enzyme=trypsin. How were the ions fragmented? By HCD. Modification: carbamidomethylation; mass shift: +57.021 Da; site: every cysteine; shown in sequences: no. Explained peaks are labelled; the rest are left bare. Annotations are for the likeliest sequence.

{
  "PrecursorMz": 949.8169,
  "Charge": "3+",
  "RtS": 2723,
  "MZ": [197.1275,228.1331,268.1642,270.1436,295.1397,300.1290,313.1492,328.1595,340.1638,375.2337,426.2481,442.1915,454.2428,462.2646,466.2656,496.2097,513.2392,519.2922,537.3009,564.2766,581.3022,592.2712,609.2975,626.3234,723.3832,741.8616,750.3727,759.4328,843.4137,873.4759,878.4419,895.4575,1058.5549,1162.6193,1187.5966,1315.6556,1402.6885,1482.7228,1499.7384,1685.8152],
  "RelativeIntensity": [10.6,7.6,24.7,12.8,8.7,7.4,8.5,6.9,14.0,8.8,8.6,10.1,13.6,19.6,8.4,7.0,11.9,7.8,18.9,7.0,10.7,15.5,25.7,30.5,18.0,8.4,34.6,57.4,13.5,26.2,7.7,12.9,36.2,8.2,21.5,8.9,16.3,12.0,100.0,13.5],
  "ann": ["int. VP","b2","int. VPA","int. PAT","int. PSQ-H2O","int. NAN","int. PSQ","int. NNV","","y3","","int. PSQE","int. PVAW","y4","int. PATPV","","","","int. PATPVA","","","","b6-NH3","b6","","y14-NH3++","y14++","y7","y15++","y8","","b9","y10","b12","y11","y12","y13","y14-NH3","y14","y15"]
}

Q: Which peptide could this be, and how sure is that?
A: {"LNANNVPATPVAWPSQEGQNPSLSSIR": "almost certain, 99%"}

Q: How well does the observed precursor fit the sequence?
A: Referenced to the computed m/z of 949.8176, the error is -0.8 ppm.

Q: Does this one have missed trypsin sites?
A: None.